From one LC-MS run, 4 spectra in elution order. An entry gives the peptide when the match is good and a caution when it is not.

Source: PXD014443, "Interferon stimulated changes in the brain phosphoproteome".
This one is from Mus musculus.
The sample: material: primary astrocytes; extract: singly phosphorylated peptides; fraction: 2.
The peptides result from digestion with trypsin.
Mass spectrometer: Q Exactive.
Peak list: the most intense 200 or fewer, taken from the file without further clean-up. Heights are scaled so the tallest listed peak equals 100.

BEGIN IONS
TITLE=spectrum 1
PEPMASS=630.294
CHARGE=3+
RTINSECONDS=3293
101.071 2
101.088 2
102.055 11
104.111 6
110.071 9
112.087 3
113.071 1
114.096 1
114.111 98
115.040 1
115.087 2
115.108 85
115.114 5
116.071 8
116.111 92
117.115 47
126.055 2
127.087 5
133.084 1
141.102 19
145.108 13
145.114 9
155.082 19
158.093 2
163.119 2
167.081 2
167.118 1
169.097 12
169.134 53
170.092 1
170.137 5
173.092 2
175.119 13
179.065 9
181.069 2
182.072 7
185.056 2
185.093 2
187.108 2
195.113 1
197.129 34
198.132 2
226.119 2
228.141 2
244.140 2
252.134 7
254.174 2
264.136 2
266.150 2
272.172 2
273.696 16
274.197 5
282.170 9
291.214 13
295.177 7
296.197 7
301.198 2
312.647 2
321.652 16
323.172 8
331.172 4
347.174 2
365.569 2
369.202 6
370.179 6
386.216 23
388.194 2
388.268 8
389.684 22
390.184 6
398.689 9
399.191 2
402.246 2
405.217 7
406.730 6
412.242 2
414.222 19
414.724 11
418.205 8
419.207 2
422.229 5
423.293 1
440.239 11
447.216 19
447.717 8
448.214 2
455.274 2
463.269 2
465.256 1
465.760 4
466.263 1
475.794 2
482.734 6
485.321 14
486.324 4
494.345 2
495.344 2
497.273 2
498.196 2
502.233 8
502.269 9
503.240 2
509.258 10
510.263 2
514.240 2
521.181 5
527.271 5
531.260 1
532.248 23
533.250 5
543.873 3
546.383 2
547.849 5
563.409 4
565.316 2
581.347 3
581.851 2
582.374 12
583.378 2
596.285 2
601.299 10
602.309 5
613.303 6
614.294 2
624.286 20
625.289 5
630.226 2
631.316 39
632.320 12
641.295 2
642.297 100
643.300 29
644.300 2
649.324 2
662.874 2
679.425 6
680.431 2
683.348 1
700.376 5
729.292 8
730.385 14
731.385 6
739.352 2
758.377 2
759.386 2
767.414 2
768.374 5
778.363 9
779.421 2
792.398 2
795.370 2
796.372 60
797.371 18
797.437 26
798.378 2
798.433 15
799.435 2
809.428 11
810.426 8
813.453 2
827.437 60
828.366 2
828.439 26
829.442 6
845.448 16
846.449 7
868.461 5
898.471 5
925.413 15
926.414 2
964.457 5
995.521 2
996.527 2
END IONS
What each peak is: H immonium 110.071 | R-17 immonium 112.087 | reporter ion 114.111 | reporter ion 115.108 | reporter ion 115.114 | reporter ion 116.111 | reporter ion 117.115 | int. PG-28 127.087 | int. PA-28 141.102 | cleaved tag 145.108 | int. PG 155.082 | y1-17 158.093 | int. PA 169.097 | int. PV-28 169.134 | int. PV-28 iso1 170.137 | y1 175.119 | int. PV 197.129 | int. PV iso1 198.132 | int. GPA 226.119 | y2-98 244.140 | int. PGP 252.134 | a1 254.174 | b4^2 264.136 | int. PAP 266.150 | b1 282.170 | int. PVV 296.197 | b5-18^2 312.647 | b5^2 321.652 | int. PGPA 323.172 | y3-98 331.172 | b2 369.202 | b6^2 370.179 | b7-18^2 389.684 | b7-18^2 iso1 390.184 | b7^2 398.689 | b7^2 iso1 399.191 | a3 412.242 | y8-98^2 414.222 | y8-98^2 iso1 414.724 | y4-98 418.205 | y4-98 iso1 419.207 | b3-18 422.229 | b3 440.239 | b8^2 447.216 | b8^2 iso1 447.717 | b9^2 482.734 | int. PVVNS 497.273 | b4-18 509.258 | b4-18 iso1 510.263 | b4 527.271 | b10^2 531.260 | y5-98 532.248 | y5-98 iso1 533.250 | y12^2 624.286 | b5 642.297 | b5 iso1 643.300 | b5 iso2 644.300 | y6 729.292 | y7-98 730.385 | y7-98 iso1 731.385 | b6 739.352 | a7 768.374 | b7-18 778.363 | b7 796.372 | b7 iso1 797.371 | b7 iso2 798.378 | y8-98 827.437 | y7 828.366 | y8-98 iso1 828.439 | y8-98 iso2 829.442 | y9-98 898.471 | y8 925.413 | y8 iso1 926.414 | b9 964.457 | y10-98 995.521 | y10-98 iso1 996.527
Hits:
* (+144.10)-HSASDPGPAPVVNSSS(+79.97)R (prob. 0.55)
* (+144.10)-HSASDPGPAPVVNSS(+79.97)SR (prob. 0.30)
* (+144.10)-HSASDPGPAPVVNS(+79.97)SSR (prob. 0.10)

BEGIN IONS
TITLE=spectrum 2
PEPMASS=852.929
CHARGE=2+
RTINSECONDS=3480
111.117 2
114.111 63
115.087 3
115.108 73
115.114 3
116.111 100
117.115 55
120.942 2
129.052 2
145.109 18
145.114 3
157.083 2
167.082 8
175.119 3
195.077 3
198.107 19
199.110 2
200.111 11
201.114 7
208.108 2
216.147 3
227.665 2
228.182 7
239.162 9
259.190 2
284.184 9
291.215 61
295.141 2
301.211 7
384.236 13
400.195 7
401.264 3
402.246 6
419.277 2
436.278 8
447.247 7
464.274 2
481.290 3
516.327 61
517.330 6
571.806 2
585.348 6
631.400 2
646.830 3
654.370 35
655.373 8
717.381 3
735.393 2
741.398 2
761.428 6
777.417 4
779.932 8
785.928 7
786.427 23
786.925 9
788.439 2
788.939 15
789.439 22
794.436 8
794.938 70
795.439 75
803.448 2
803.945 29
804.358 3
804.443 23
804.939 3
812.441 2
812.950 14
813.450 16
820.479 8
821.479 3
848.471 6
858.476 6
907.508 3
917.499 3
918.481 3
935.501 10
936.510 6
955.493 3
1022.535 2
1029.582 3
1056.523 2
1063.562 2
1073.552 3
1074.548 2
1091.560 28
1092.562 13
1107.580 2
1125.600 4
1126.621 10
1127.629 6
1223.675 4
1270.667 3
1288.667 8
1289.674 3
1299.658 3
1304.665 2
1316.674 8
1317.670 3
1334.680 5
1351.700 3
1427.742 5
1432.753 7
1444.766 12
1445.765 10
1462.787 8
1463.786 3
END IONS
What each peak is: reporter ion 114.111 | reporter ion 115.108 | reporter ion 115.114 | reporter ion 116.111 | reporter ion 117.115 | cleaved tag 145.109 | y1 291.215 | b1 301.211 | y2-18 401.264 | y2-17 402.246 | y2 419.277 | a2 436.278 | b2-17 447.247 | b2 464.274 | y3 516.327 | y3 iso1 517.330 | y4-98 585.348 | b5-18 717.381 | b5 735.393 | p-98^2 803.945 | p-98^2 iso1 804.443 | p-98^2 iso2 804.939 | a6 820.479 | a6 iso1 821.479 | b6 848.471 | a7 907.508 | b7-18 917.499 | b7-17 918.481 | b7 935.501 | b7 iso1 936.510 | b8 1022.535 | b9-98 1091.560 | b9-98 iso1 1092.562 | b11-98 1316.674 | b11-98 iso1 1317.670
Hits:
* (+144.10)-RYPSSISSS(+79.97)PQK(+144.10) (prob. 0.99)
Matched intensity: 52%
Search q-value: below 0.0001

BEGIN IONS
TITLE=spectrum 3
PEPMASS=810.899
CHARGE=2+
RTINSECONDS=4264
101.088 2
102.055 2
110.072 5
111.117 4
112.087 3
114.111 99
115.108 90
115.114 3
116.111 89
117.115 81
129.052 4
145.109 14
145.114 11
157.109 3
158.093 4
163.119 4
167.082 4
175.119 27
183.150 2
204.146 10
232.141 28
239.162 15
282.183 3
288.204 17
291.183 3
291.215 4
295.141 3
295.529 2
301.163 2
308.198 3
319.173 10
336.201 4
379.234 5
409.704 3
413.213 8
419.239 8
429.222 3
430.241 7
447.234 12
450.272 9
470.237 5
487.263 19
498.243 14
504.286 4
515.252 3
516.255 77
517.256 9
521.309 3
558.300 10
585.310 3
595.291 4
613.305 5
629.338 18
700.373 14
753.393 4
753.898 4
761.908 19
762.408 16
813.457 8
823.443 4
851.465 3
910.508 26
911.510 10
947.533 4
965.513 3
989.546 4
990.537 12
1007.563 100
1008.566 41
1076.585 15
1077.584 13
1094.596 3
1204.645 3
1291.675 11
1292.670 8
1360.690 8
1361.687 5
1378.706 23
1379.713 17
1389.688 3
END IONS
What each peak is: R-17 immonium 112.087 | reporter ion 114.111 | reporter ion 115.108 | reporter ion 115.114 | reporter ion 116.111 | reporter ion 117.115 | cleaved tag 145.109 | y1-18 157.109 | y1-17 158.093 | y1 175.119 | a1 204.146 | b1 232.141 | int. PLA 282.183 | b2-18 301.163 | int. PPL 308.198 | b2 319.173 | int. PPLA 379.234 | y4-17 413.213 | a3 419.239 | b3-18 429.222 | y4 430.241 | b3 447.234 | int. PPLAA 450.272 | y5-17 470.237 | y5 487.263 | y11^2 504.286 | b4-98 516.255 | b4-98 iso1 517.256 | int. PPLAAA 521.309 | y6 558.300 | b5-98 613.305 | y7 629.338 | y8 700.373 | p-98^2 761.908 | p-98^2 iso1 762.408 | y9 813.457 | b7-98 823.443 | y10 910.508 | y10 iso1 911.510 | b9-98 965.513 | y11-18 989.546 | y11-17 990.537 | y11 1007.563 | y11 iso1 1008.566 | y12-98 1076.585 | y12-98 iso1 1077.584 | y13-98 1204.645 | y14-98 1291.675 | y14-98 iso1 1292.670
Hits:
* (+144.10)-SSQS(+79.97)PPLAAAGPSAR (prob. 0.99)
Matched intensity: 84%
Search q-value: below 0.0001

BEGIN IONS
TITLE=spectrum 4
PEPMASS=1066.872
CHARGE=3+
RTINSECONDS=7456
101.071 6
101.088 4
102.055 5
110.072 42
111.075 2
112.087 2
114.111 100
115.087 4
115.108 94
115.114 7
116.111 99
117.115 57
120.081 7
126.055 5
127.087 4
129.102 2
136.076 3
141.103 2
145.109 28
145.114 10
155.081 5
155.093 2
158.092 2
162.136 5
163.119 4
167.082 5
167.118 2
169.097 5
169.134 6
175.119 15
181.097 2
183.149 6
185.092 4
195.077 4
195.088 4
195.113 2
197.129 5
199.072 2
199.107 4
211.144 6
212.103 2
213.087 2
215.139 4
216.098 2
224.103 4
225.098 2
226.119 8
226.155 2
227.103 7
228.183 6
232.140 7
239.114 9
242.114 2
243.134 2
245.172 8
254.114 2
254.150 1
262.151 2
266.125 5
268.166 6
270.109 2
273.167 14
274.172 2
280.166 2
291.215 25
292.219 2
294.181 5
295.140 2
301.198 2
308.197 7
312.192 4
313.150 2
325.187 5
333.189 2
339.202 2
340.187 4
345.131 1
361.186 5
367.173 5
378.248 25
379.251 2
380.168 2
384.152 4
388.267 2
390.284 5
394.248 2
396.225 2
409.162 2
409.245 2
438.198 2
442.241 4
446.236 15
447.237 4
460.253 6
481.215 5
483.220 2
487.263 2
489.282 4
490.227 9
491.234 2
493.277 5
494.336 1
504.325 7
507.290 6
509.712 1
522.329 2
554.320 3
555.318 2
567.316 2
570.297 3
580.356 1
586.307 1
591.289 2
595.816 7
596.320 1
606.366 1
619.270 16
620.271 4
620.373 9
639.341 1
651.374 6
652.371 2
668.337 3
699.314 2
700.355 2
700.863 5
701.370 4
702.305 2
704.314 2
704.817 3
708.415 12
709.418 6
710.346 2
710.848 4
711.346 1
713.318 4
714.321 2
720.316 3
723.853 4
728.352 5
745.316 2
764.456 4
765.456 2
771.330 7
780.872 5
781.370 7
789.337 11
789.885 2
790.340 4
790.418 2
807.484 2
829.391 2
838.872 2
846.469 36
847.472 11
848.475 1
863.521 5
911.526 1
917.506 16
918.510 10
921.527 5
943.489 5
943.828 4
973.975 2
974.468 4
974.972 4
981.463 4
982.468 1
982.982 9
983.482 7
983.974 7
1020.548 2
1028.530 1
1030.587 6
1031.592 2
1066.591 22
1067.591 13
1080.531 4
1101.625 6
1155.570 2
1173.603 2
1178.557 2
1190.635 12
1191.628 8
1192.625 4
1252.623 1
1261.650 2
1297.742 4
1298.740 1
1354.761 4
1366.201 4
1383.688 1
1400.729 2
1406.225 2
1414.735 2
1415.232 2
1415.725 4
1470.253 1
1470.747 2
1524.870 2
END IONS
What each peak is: Q immonium 101.071 | E immonium 102.055 | H immonium 110.072 | H immonium iso1 111.075 | reporter ion 114.111 | reporter ion 115.108 | reporter ion 115.114 | reporter ion 116.111 | reporter ion 117.115 | cleaved tag 145.109 | int. PAG 226.119 | b1 232.140 | y3^2 254.150 | int. PVA 268.166 | y1 291.215 | y1 iso1 292.219 | int. AGPV 325.187 | a2 333.189 | int. PEL 340.187 | b2 361.186 | int. THQ 367.173 | y2 378.248 | y2 iso1 379.251 | int. HQN 380.168 | int. THQN 481.215 | y3-18 489.282 | b3 490.227 | b3 iso1 491.234 | int. PAGPVA 493.277 | y3 507.290 | b4 619.270 | b4 iso1 620.271 | y4 620.373 | b5-18 702.305 | b5 720.316 | b6-98 789.337 | b13-98^2 789.885 | b6-98 iso1 790.340 | b13^2 838.872 | y6 846.469 | y6 iso1 847.472 | y6 iso2 848.475 | y7 917.506 | y7 iso1 918.510 | y8 1030.587 | y8 iso1 1031.592 | y9 1101.625 | y11 1297.742 | y11 iso1 1298.740 | y12 1354.761
Hits:
* (+144.10)-SEEETS(+79.97)PLVTHQNPAGPVAIAPELESK(+144.10) (prob. 0.85)
Matched intensity: 55%
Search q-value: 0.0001